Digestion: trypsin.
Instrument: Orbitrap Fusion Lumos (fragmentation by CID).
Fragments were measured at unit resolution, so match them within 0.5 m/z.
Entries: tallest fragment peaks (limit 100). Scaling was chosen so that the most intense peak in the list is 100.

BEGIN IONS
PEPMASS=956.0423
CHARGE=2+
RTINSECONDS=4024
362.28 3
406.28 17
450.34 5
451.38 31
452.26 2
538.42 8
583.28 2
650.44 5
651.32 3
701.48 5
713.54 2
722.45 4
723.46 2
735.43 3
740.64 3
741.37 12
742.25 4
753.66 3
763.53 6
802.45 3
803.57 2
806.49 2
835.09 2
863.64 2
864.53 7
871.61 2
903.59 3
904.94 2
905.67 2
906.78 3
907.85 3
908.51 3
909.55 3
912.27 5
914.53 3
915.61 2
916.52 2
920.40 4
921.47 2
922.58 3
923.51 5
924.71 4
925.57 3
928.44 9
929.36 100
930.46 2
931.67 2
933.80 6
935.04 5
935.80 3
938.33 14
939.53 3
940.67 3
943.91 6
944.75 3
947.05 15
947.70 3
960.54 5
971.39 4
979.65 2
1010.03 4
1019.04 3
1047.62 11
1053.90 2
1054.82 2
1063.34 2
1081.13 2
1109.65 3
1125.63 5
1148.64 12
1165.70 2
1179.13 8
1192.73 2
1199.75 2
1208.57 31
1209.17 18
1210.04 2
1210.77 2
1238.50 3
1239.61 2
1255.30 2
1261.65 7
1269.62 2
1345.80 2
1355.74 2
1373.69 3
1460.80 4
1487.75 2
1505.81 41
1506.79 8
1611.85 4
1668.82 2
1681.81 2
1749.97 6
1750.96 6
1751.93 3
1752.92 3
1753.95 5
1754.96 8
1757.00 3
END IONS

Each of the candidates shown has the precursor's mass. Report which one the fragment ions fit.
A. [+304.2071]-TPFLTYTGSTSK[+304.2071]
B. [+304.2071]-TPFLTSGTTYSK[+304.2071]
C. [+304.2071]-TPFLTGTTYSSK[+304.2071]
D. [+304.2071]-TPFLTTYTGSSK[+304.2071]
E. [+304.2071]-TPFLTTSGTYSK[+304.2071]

[+304.2071]-TPFLTSGTTYSK[+304.2071], choice B. Matched b and y ion counts: 13 for A, 19 for B, 14 for C, 13 for D and 17 for E.

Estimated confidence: confident, 99%
Ions assigned:
406.28 b1
451.38 y1
452.26 y1 13C
538.42 y2
650.44 b3
651.32 b3 13C
701.48 y3
735.43 a4
763.53 b4
802.45 y4
803.57 y4 13C
864.53 b5
903.59 y5
947.05 precursor-H2O²⁺
960.54 y6
1047.62 y7
1109.65 b8
1148.64 y8
1192.73 b9-H2O
1210.77 b9
1261.65 y9
1345.80 a10
1355.74 b10-H2O
1373.69 b10
1460.80 b11
1487.75 y11-H2O
1505.81 y11
1506.79 y11 13C